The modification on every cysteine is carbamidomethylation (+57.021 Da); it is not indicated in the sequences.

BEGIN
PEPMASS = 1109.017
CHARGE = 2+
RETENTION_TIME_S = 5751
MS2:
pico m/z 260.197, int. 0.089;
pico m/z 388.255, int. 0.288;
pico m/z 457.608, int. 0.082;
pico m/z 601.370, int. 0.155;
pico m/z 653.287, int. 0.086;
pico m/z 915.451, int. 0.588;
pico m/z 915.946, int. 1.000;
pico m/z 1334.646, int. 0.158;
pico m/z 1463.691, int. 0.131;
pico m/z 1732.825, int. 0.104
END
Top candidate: DAGSGPPATEGSMDTLENVQLK
How sure: probable, 90%
PTMs: none
Calculated mass: 2216.0267 Da
Backbone bonds with an ion: 8 of 21
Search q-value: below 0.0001
Protein's organism: Homo sapiens
Observed mass: 2216.019 Da
Annotation:
m/z 260.20: y2
m/z 388.26: y3
m/z 601.37: y5
m/z 653.29: b8
m/z 915.45: y17²⁺
m/z 915.95: y17²⁺ isotope
m/z 1334.65: y12
m/z 1463.69: y13
m/z 1732.83: y16

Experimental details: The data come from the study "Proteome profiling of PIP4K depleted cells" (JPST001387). Origin (species): Homo sapiens. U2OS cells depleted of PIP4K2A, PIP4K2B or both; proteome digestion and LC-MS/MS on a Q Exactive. Sample conditions: strain: U2OS; material: cells. The proteins had been digested by trypsin. The spectra were recorded on Q Exactive.